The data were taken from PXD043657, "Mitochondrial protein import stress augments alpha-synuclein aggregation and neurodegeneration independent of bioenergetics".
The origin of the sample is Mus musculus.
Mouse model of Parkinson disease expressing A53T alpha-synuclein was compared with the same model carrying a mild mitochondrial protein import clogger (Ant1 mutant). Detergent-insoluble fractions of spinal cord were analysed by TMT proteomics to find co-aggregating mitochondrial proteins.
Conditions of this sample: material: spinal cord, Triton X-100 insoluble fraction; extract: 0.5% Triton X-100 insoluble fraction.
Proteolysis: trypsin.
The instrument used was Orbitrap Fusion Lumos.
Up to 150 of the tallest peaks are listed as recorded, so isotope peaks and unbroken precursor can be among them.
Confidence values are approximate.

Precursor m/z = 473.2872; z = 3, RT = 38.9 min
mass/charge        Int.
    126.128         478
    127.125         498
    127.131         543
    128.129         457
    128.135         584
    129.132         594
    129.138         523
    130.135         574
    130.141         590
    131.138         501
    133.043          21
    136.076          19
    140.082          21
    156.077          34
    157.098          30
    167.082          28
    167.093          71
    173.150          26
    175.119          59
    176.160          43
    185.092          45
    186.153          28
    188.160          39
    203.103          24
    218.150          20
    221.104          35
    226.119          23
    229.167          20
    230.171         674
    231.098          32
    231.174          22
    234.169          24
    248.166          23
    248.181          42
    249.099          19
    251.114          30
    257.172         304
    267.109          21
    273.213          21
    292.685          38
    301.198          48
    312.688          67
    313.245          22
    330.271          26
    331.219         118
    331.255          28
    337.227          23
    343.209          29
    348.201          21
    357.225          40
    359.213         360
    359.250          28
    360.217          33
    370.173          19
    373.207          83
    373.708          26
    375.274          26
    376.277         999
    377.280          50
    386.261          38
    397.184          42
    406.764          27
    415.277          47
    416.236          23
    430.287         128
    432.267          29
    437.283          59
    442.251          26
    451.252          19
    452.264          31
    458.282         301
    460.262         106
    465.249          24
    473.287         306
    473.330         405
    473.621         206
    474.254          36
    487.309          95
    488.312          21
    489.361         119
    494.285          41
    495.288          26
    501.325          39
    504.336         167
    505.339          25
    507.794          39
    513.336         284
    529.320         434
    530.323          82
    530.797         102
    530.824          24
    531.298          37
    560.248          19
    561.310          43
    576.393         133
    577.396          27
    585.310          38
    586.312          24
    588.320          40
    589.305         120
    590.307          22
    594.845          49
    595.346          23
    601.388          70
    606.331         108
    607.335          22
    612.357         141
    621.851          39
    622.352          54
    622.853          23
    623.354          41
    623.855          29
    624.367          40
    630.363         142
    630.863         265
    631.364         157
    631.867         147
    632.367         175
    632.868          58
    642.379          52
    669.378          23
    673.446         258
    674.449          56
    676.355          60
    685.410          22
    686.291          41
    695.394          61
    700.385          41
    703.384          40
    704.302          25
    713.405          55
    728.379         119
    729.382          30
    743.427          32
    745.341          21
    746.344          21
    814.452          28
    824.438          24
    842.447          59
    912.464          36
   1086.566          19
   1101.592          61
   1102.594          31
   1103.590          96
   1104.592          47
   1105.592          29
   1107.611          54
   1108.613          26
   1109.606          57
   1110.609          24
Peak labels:
  376.28 y1+
  230.17 whole tag
  129.13 tag reporter
  130.14 tag reporter
  128.14 tag reporter
  130.14 tag reporter
  127.13 tag reporter
  129.14 tag reporter
  131.14 tag reporter
  127.13 tag reporter
  126.13 tag reporter
  128.13 tag reporter
  359.21 b1+
  473.29 precursor+++
  673.45 y4+
  473.62 precursor+++ iso1
  576.39 y3+
  589.31 b3+
  489.36 y2+
  728.38 b4-NH3+
  331.22 a1+
  460.26 b2+
  373.21 b4++
  674.45 y4+ iso1
  377.28 y1+ iso1
  415.28 y5++
  561.31 a3+
  912.46 b6-NH3+
  360.22 b1+ iso1
  729.38 b4-NH3+ iso1
  432.27 a2+
  359.25 y1-NH3+
  577.40 y3+ iso1
  406.76 y5-NH3++
  373.71 b4++ iso1
  442.25 b2-H2O+
  465.25 b6++
  337.23 y4++
  590.31 b3+ iso1
  231.17 whole tag iso1
Proposed peptide: (+229.16)-ETERPSIK(+229.16) - 0.99
Formula: C56[13C]8H110N14[15N]2O19; Mass error: +3.9 ppm; Protein match: Anillin (Anln, Q8K298); Residues: 678-685; Organism: Mus musculus; Precursor neutral mass: 1416.840 Da
Probably co-isolated: (+229.16)-EVAM(+15.99)TEHK(+229.16) (3+), giving b2+ 458.28, y2+ 513.34, b3+ 529.32, y3+ 642.38, b4+ 676.36, y4+ 743.43